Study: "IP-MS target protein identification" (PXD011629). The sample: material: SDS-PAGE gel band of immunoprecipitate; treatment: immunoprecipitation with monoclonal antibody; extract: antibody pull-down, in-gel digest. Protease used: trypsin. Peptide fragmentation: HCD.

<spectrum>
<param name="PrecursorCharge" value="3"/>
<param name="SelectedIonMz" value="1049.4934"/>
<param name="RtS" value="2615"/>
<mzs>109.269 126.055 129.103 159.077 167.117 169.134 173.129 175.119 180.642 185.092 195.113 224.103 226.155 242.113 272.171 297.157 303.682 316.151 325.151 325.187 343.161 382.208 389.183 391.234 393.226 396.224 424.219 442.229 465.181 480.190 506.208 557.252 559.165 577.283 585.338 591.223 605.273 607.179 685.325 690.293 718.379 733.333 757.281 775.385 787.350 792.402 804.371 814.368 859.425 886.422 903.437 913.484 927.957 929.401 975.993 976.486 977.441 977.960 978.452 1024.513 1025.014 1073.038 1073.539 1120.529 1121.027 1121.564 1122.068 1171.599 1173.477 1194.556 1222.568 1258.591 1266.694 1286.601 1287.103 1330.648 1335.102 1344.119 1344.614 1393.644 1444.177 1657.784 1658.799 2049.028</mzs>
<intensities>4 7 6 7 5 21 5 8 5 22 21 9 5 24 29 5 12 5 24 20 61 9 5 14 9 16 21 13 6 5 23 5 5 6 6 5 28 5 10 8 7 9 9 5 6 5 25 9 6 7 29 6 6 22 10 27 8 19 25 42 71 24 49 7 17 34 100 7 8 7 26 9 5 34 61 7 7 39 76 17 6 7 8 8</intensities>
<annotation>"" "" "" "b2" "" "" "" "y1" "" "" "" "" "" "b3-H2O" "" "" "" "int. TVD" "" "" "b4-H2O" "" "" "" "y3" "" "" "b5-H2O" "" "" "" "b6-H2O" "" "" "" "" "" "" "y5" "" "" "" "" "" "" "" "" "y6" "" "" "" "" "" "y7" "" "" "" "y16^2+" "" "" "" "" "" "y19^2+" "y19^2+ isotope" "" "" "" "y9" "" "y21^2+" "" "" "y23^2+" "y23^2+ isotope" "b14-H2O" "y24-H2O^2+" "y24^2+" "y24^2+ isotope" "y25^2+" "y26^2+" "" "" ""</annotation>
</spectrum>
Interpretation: GTTTVDGAGFGIDRPAELSKEDDEYEAFR
Confidence: 99%
PTMs: none | Monoisotopic mass: 3145.4476 Da | Backbone bonds with an ion: 14 of 28 | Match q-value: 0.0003 | Precursor neutral mass: 3145.458 Da | Residues the ladder does not order: G1-T2, G7-A8, G9-F10, G11-D13, R14-K20, E21-D22, Y25-E26, A27-F28